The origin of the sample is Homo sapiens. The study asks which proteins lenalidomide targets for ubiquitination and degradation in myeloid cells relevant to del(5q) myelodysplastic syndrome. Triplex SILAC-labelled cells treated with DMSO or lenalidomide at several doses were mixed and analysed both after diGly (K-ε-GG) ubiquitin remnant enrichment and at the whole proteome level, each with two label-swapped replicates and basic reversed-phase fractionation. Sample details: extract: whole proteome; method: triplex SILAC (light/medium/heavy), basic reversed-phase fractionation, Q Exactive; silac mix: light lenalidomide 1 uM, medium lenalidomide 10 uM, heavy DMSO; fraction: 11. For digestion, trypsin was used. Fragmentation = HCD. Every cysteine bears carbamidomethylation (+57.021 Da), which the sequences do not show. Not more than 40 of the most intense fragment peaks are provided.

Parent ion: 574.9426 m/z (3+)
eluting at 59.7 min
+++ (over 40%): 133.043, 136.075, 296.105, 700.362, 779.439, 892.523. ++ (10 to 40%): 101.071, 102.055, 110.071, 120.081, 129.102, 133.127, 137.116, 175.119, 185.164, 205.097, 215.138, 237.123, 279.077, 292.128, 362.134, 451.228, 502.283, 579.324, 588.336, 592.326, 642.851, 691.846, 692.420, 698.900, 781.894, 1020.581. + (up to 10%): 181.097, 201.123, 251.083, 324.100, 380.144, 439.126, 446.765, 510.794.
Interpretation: CYDTYQLSLKFER
How sure: secure, 99%
Theoretical neutral mass: 1721.8083 Da
Matched intensity: 76%
Precursor neutral mass: 1721.806 Da
Assigned peaks:
immonium Q: 101.071
immonium E: 102.055
immonium F: 120.081
a1: 133.043
immonium Y: 136.075
y1: 175.119
internal-LS: 201.123
internal-YQ: 292.128
a2: 296.105
b2: 324.100
internal-YDT-H2O: 362.134
internal-YDT: 380.144
b3: 439.126
y7²⁺: 446.765
y3: 451.228
y8-NH3²⁺: 502.283
y8²⁺: 510.794
y4: 579.324
y9²⁺: 592.326
y10²⁺: 642.851
y11-NH3²⁺: 691.846
y11²⁺: 700.362
y6: 779.439
y12²⁺: 781.894
y7: 892.523
y8: 1020.581